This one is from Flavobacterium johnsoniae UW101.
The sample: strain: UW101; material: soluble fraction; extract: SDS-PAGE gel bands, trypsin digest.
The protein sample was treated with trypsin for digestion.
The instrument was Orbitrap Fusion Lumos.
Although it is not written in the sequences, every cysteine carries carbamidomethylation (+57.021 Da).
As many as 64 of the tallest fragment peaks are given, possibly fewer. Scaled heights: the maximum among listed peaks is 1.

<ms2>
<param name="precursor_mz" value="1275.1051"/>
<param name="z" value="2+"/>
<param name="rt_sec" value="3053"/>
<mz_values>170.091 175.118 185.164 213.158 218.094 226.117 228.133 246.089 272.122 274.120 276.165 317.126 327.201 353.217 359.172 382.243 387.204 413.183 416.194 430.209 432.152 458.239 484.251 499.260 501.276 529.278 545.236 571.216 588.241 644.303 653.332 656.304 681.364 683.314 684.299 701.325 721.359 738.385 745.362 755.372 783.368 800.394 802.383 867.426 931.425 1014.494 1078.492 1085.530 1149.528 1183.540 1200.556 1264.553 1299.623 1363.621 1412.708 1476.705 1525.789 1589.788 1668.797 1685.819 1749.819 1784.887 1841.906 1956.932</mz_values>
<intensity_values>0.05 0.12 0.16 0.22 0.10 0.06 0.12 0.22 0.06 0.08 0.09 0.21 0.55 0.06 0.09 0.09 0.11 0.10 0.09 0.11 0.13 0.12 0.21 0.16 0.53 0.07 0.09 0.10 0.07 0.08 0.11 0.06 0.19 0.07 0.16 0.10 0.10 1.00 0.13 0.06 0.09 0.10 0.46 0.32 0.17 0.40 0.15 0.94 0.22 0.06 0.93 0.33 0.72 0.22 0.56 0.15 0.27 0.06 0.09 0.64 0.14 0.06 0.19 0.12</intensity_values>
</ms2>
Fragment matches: y1+ +R at 175.118; y2+ +T at 276.165; y4+ +PQ at 501.276; y6+ +PM(ox) at 745.362; y7+ +G at 802.383; y8+ +E at 931.425; y9+ +F at 1078.492; y10+ +A at 1149.528; y11+ +D at 1264.553; y12+ +V at 1363.621; y13+ +L at 1476.705; y14+ +L at 1589.788; y15+ +C at 1749.819; b2+ +VL at 213.158; b3+ +N at 327.201; b4+ +M at 458.239; b5+ +A at 529.278; b6+ +D at 644.303; b7+ +G at 701.325; b8+ +V at 800.394; y4-NH3+ at 484.251; y6-CH4SO+ at 681.364; y7-CH4SO+ at 738.385; y8-CH4SO+ at 867.426; y9-CH4SO+ at 1014.494; y10-CH4SO+ at 1085.530; y11-CH4SO+ at 1200.556; y12-CH4SO+ at 1299.623; y13-CH4SO+ at 1412.708; y14-CH4SO+ at 1525.789; y15-CH4SO+ at 1685.819; y16-CH4SO+ at 1784.887; y17-CH4SO+ at 1841.906; y18-CH4SO+ at 1956.932; b7-H2O+ at 683.314; b7-NH3+ at 684.299; b8-NH3+ at 783.368; a2+ at 185.164; int. DGV at 272.122; int. NMA at 317.126; int. LNM at 359.172; int. CLL at 387.204; int. LNMA at 430.209; int. NMAD at 432.152
Rank 1: VLNMADGVCLLVDAFEGPM(ox)PQTR 0.99
Calculated monoisotopic mass: 2548.2124 Da | Error: -6.6 ppm | Bond coverage: 19 of 22 | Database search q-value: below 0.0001 | From protein: Large ribosomal subunit assembly factor BipA (bipA, A5FA32) | Location: 87-109 | Organism: Flavobacterium johnsoniae | Observed mass: 2548.196 Da | Order not shown by the fragments: V1-L2, P18-M19, P20-Q21